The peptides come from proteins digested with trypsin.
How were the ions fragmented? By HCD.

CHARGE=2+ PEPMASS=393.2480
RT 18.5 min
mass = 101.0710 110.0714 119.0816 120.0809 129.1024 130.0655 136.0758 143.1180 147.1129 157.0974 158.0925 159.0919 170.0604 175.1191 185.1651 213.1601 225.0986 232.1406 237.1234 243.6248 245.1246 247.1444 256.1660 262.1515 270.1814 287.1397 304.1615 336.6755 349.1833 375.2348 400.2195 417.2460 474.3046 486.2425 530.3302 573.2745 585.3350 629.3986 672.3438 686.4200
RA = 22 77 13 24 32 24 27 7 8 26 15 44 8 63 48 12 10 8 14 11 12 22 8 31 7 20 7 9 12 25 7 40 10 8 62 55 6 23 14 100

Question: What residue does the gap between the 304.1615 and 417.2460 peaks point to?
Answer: With a residue mass of 113.0841, leucine or isoleucine (L/I) matches the gap of 113.0845.

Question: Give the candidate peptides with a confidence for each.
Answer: VGVIIER
Conf.: confident
Also possible: -

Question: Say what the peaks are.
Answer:
175.1191	y1
304.1615	y2
417.2460	y3
530.3302	y4
629.3986	y5
686.4200	y6
157.0974	b2
256.1660	b3
158.0925	y1-NH3
400.2195	y3-NH3
129.1024	a2
185.1651	int. VI-CO
213.1601	int. VI
270.1814	int. GVI

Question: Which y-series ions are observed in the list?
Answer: y1, y2, y3, y4, y5 and y6.

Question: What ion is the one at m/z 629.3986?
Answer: The ion observed at m/z 629.3986 is y5. It represents the last 5 residues (VIIER), charge 1+.

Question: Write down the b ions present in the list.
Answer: b2 and b3.